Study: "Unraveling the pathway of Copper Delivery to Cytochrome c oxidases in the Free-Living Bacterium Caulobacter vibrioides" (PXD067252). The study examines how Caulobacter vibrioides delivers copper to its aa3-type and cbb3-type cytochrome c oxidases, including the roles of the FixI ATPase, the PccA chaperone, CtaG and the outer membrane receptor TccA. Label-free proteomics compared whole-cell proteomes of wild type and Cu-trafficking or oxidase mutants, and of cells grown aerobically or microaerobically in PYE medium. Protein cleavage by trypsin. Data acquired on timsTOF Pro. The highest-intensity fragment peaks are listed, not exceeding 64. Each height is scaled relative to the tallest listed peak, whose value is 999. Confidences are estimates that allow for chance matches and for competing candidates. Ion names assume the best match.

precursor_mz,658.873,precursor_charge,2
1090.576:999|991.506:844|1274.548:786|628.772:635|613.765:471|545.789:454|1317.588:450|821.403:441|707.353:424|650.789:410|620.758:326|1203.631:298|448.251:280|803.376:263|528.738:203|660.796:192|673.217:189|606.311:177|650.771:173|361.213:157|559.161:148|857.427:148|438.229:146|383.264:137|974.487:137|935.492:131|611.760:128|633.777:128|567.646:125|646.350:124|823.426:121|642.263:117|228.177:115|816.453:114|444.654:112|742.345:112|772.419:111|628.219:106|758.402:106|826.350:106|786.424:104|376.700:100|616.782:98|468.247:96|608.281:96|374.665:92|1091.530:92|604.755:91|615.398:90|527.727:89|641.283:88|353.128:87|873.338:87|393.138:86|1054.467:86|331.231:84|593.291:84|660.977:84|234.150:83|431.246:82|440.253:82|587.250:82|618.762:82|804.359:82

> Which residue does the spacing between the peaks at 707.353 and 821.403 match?
The observed gap, 114.050, agrees with the residue mass of asparagine (N), 114.043.

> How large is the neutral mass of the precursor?
Take the m/z, subtract 1.00728, multiply what remains by 2, and you get 1315.731 Da.

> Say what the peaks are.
{"y6": 606.311, "y7": 707.353, "y8": 821.403, "y10": 991.506, "y11": 1090.576, "y11++": 545.789, "b4": 383.264, "y8-H2O": 803.376, "y10-NH3": 974.487}

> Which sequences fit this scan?
LIVGLNTDASVSK 99%

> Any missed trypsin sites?
It has none.

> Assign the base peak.
That peak, m/z 1090.576, is y11: the last 11 residues (VGLNTDASVSK), charge 1+.

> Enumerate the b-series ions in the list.
b4.

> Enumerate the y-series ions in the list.
y6, y7, y8, y10 and y11.